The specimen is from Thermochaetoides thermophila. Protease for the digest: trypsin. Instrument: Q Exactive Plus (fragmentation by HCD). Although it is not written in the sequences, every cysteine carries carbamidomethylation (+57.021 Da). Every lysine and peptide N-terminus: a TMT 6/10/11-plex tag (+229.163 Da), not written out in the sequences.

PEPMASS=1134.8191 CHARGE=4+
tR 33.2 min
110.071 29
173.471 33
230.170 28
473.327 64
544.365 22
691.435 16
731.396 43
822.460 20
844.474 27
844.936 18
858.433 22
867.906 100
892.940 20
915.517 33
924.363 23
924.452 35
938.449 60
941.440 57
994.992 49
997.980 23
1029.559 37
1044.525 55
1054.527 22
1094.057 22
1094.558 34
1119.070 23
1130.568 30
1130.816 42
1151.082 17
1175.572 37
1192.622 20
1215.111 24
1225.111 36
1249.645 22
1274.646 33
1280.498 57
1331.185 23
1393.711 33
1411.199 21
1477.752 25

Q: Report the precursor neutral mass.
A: 4535.247 Da, where the mass equals 4 times (m/z − 1.00728).

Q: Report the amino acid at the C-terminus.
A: Arginine, symbol R.

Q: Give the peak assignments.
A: 924.363 -> y7, 1280.498 -> y11, 867.906 -> y13++ +PK, 941.440 -> y14++ +F, 997.980 -> y15++ +L, 1054.527 -> y16++ +L, 1175.572 -> y18++ +NQ, 1225.111 -> y19++ +V, 1274.646 -> y20++ +V, 1331.185 -> y21++ +I, 1411.199 -> y22++ +C, 731.396 -> b4, 844.474 -> b5 +L, 915.517 -> b6 +A, 1029.559 -> b7 +N, 1192.622 -> b8 +Y, 1249.645 -> b9 +G, 1477.752 -> b11 +ID, 858.433 -> b13++ +TH, 938.449 -> b14++ +C, 994.992 -> b15++ +I, 1044.525 -> b16++ +V, 1094.057 -> b17++ +V, 1151.082 -> b18++ +N, 1215.111 -> b19++ +Q, 1130.568 -> p-NH3++++, 110.071 -> H immonium, 230.170 -> intact tag, 1094.558 -> b17++ isotope, 1130.816 -> p-NH3++++ isotope

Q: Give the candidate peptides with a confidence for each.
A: MIQELANYGIDTHCIVVNQLLFPKPGSDCEQCTAR
Confidence: 0.99
Also possible: nothing close

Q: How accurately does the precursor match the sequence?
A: Using the theoretical m/z of 1134.8192, one obtains an error of -0.1 ppm.

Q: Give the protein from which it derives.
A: Arsenite translocating ATPase-like protein (CTHT_0061710, G0SFE0, Chaetomium thermophilum), residues 253 to 287.

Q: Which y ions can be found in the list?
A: y7, y11, y13, y14, y15, y16, y18, y19, y20, y21 and y22.

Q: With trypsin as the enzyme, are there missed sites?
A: No site was missed.